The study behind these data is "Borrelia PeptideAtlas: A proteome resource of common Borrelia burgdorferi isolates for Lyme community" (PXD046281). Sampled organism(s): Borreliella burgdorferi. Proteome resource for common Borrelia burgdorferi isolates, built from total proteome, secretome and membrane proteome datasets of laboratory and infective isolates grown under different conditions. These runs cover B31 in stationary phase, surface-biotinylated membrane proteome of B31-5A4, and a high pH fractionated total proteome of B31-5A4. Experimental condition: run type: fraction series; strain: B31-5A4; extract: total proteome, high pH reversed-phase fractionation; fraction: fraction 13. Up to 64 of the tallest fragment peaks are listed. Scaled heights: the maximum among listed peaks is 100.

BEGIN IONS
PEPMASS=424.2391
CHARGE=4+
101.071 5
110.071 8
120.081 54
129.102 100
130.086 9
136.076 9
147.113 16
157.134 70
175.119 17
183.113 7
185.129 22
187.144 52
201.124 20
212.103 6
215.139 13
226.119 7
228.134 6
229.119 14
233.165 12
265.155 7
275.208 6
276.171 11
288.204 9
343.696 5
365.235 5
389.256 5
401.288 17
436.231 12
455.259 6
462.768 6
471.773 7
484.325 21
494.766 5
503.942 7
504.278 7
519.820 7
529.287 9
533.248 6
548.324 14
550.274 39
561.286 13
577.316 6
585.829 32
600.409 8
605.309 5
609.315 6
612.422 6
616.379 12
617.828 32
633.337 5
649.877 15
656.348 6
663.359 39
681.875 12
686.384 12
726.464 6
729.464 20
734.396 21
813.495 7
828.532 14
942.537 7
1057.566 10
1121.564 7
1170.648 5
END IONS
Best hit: ALFKLDESNKM(+15.99)ILR
Probability: 99%
Mods: oxidation on M11; Elemental formula: C75H128N20O22S; Error: +2.4 ppm; Matched intensity: 43%; Neutral mass: 1692.927 Da
Fragment annotation: a2 = 157.13, imm F = 120.08, y10^2 = 617.83, y10-CH4SO^2 = 585.83, b2 = 185.13, y4-CH4SO = 484.33, y1 = 175.12, y3 = 401.29, y11-CH4SO^2 = 649.88, y4 = 548.32, y9^2 = 561.29, y11^2 = 681.88, y9-CH4SO = 1057.57, y9-CH4SO^2 = 529.29, y2 = 288.20, y7-CH4SO = 813.50, y8-CH4SO = 942.54, int(FKLD) = 504.28, y12^3 = 503.94, y9 = 1121.56, y5-CH4SO = 612.42, y10-NH3^2 = 609.32, y6-CH4SO = 726.46, y8-H2O^2 = 494.77, y10-CH4SO = 1170.65, int(LFK) = 389.26